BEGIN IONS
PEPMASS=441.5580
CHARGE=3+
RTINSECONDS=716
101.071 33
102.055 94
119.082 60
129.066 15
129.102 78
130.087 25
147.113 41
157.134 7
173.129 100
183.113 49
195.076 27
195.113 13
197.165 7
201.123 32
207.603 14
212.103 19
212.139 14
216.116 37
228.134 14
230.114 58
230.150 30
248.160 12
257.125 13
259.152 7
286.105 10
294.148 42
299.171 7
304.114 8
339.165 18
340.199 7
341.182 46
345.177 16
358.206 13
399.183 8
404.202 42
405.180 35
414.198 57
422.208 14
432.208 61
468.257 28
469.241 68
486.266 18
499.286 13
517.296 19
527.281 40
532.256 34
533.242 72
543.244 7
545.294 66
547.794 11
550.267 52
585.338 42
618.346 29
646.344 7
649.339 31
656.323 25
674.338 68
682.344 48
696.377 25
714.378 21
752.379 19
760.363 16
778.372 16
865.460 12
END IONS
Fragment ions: {"y1 +K": 147.113, "y2 +M(ox)": 294.148, "y3 +Q": 422.208, "y4 +Q": 550.267, "y5 +V": 649.339, "y6 +E": 778.372, "b2 +KT": 230.150, "b3 +D": 345.177, "b4 +S": 432.208, "b5 +I": 545.294, "b6 +E": 674.338, "y1-H2O": 129.102, "y1-NH3": 130.087, "y3-CH4SO": 358.206, "y3-NH3": 405.180, "y4-CH4SO": 486.266, "y4-H2O": 532.256, "y4-NH3": 533.242, "y5-CH4SO": 585.338, "y6-CH4SO": 714.378, "y6-H2O": 760.363, "b2-H2O": 212.139, "b4-H2O": 414.198, "b4-H2O²⁺": 207.603, "b5-H2O": 527.281, "b6-H2O": 656.323, "a5": 517.296, "a6": 646.344, "internal-TDS-H2O": 286.105, "internal-TDS": 304.114, "immonium Q": 101.071, "immonium E": 102.055}
Rank 1: KTDSIEVQQM(ox)K
Assignment confidence: 0.99
Mods: oxidation on M10 | Theoretical neutral mass: 1321.6548 Da | Precursor error: -2.0 ppm | Explained intensity: 56% | Cleavages seen: 9 of 10 | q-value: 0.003 | Stretches of unproven order: K1-T2

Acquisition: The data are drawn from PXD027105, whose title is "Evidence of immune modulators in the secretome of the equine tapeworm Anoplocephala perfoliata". Recorded for this sample: organism: Anoplocephala perfoliata; material: excretory-secretory products (culture supernatant of adult worms); medium: supplemented DMEM; time: 5 h in vitro maintenance. Digestion of the proteins employed trypsin. Source instrument: Q Exactive HF.